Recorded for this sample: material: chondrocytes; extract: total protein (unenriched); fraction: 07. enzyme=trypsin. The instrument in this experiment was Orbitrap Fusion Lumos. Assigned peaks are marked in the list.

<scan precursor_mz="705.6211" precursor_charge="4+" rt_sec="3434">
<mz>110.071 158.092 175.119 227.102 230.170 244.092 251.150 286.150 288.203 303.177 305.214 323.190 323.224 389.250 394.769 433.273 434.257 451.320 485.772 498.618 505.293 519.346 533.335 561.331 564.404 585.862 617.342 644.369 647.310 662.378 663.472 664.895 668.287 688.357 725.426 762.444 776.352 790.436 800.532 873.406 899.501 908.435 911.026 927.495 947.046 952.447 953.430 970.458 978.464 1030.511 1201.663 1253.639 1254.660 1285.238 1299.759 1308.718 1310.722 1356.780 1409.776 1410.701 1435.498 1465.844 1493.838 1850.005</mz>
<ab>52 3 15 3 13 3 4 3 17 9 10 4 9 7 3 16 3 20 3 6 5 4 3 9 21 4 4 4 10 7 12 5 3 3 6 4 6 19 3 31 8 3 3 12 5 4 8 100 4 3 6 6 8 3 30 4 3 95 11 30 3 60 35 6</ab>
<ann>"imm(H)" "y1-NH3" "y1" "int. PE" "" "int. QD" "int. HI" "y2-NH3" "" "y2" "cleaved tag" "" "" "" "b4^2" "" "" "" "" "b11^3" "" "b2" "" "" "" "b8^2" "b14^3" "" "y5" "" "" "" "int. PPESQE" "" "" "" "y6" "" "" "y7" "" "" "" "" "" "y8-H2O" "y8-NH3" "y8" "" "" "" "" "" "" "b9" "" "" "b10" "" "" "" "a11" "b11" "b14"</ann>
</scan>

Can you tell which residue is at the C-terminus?
R = arginine.

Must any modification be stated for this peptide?
Yes, specifically a TMTpro tag on the N-terminus.

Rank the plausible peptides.
(tmtpro)-TILRPEVGEGHIQDPPESQEQR
Assignment confidence: 0.99

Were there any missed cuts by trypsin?
Zero missed sites.

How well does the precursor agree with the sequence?
Error in ppm: +0.7 (calculated m/z 705.6206).